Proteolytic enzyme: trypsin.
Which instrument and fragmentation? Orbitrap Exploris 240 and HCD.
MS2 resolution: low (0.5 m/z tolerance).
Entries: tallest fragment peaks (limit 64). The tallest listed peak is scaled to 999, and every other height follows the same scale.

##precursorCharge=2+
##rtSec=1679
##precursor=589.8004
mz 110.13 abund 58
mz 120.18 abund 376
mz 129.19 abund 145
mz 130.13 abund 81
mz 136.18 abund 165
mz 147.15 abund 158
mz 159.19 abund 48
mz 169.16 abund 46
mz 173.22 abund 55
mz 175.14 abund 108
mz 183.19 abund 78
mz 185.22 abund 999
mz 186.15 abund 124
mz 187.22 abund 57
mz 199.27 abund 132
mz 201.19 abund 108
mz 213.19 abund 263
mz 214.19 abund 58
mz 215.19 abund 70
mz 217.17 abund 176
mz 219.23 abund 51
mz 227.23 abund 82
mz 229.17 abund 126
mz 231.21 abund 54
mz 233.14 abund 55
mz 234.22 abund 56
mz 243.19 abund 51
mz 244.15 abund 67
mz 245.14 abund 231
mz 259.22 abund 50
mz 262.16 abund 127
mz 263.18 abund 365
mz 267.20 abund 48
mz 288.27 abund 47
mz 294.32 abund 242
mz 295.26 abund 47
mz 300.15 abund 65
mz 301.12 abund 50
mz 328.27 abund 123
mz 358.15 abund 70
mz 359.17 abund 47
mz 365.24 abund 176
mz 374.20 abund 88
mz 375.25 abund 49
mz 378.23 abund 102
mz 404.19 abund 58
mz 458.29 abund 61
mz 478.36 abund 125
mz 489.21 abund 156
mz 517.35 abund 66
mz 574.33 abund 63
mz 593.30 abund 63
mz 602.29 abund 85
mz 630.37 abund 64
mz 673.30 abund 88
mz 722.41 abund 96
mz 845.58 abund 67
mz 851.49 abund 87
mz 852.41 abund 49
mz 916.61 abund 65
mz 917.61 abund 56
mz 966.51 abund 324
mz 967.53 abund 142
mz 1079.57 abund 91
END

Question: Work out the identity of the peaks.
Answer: 120.18 [Imm-F]; 129.19 [y1-18]; 147.15 [y1]; 185.22 [a2]; 213.19 [b2]; 294.32 [y2]; 300.15 [a3]; 328.27 [b3]; 365.24 [y3]; 478.36 [y4]; 593.30 [y5]; 673.30 [a6]; 722.41 [y6]; 851.49 [y7]; 852.41 [y7 isotope]; 966.51 [y8]; 967.53 [y8 isotope]; 1079.57 [y9]

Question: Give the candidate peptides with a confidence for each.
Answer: VLDEEDLAFK (prob. 0.99)

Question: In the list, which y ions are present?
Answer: y1, y2, y3, y4, y5, y6, y7, y8 and y9.

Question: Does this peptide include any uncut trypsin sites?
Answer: It has none.

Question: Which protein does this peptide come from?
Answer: Translation machinery-associated protein 7 homolog (LOC408407, A0A7M7G948), residues 21 to 30.

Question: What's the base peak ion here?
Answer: At m/z 185.22: a2, corresponding to the first 2 residues (VL), charge 1+, minus CO.